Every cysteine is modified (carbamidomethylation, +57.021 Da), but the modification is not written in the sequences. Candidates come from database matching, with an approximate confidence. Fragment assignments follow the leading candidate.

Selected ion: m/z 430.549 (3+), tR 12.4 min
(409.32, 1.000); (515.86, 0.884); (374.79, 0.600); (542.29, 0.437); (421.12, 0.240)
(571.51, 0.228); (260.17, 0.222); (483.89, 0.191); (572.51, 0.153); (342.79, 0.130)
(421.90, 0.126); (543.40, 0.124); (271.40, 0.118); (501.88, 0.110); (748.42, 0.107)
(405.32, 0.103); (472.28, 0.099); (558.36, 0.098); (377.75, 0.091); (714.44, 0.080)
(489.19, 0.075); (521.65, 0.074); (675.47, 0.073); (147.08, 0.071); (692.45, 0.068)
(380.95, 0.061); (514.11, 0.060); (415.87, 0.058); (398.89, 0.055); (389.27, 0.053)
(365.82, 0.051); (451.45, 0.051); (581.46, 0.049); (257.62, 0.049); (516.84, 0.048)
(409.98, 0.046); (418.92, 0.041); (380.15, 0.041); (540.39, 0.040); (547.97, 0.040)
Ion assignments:
y1	147.08
y2	260.17
y3	389.27
y6	748.42
y6++	374.79
b3	405.32
b4	542.29
b6++	377.75
b7++	451.45
b8++	515.86
y6-H2O++	365.82
y9-H2O++	558.36
b4 isotope	543.40
Top candidate: RTFHPDM(+15.99)EIK
Certainty: 99%
Chemical formula: C56H88N16O17S
Bond coverage: 6 of 9
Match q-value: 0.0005
Measured neutral mass: 1288.625 Da
Specificity: one end was not made by the enzyme
Order taken from the database: R1-F3, P5-D6

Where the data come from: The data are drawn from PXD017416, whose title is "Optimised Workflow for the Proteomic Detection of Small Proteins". Source organism: Bacillus subtilis subsp. subtilis str. 168. Experimental condition: strain: 168 trp+; material: cells (intracellular proteins); extract: Lys-C digest; method: LTQ Orbitrap Elite, CID. Precursor fragmentation: CID. Fragments were measured at unit resolution, so match them within 0.5 m/z.